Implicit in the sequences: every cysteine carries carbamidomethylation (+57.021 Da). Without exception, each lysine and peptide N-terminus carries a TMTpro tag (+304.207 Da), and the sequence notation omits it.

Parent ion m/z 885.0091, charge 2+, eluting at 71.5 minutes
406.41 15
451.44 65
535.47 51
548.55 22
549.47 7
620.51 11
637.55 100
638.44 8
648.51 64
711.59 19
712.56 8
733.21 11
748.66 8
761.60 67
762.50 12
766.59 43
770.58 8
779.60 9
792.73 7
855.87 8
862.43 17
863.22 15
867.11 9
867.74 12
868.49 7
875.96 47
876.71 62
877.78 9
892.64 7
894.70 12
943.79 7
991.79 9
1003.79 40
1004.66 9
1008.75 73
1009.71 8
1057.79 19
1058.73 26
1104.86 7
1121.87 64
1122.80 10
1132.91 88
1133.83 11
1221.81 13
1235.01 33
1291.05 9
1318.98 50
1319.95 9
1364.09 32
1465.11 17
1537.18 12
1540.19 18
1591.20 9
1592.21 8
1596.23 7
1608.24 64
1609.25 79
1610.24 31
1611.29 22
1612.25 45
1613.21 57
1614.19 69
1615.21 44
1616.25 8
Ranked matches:
1. TEILNQEWK (prob. 0.99)
Molecular formula: C68[13C]14H131N15[15N]4O23; Precursor error: +1.1 ppm; Share of listed intensity explained: 51%; Backbone bonds with an ion: 8 of 8; Organism: Homo sapiens; Measured neutral mass: 1768.004 Da
Identified fragments:
451.44: y1
637.55: y2
766.59: y3
894.70: y4
1008.75: y5
1121.87: y6
1235.01: y7
1364.09: y8
406.41: b1
535.47: b2
648.51: b3
761.60: b4
1003.79: b6
1132.91: b7
1318.98: b8
748.66: y3-H2O
991.79: y5-NH3
620.51: a3 or y2-NH3
638.44: y2 13C
762.50: b4 13C
1004.66: b6 13C
1009.71: y5 13C
1122.80: y6 13C
1133.83: b7 13C
1319.95: b8 13C

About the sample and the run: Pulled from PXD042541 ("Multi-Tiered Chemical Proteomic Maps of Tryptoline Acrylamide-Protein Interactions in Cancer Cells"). Derived from Homo sapiens. Sample details: strain: Ramos; material: cells. The proteins underwent trypsin digestion. Fragmentation = CID. The fragment scans are low resolution (about ±0.5 m/z).